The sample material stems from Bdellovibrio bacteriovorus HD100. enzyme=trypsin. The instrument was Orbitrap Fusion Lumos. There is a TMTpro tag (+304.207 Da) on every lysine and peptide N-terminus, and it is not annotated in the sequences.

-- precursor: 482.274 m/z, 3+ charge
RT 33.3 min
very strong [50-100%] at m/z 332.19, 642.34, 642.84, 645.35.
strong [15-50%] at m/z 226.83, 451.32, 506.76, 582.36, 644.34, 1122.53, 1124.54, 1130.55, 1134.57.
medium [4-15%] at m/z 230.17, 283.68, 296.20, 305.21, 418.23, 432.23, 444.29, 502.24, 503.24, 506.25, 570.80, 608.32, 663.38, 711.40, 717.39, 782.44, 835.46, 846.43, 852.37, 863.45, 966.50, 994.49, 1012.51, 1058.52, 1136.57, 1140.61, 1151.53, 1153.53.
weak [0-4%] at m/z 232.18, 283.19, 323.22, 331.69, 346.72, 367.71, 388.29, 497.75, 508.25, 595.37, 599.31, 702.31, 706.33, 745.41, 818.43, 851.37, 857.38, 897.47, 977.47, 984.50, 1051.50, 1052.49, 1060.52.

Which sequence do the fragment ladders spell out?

Precursor: m/z 482.274; charge: 3+; neutral mass: 1443.800 Da.

From the C-terminus, the y series, with water plus one proton (19.018) as its origin:
y1 451.32: +432.30 = K(+304.21)
y2 582.36: +131.04 = M
y3 711.40: +129.04 = E
y4 782.44: +71.04 = A
y5 897.47: +115.03 = D
y6 984.50: +87.03 = S
Step from the final y ion to the whole peptide (MH+): 460.31 = R with the terminal +304.21

Beginning at a proton (1.007), read the b ions from the N-terminus:
b? 663.38: +662.37 = a gap that this step does not resolve
b? 863.45: +200.07 = a gap that could be A + E, or C + P
b? 994.49: +131.04 = M
Going from the last b ion to the whole peptide (MH+ minus water): 432.31 = K(+304.21)

Match: RSDAEMK, calculated mass 1443.800 Da.

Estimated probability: 0.99
Explained peaks: intact tag (305.21), b3++ (332.19), b4++ (367.71), b5++ (432.23), y1+ (451.32), b6++ (497.75), y2+ (582.36), b3+ (663.38), y3+ (711.40), b4-NH3+ (717.39), y4+ (782.44), a5+ (835.46), b5-NH3+ (846.43), b5+ (863.45), y5+ (897.47), a6+ (966.50), b6-NH3+ (977.47), y6+ (984.50), b6+ (994.49)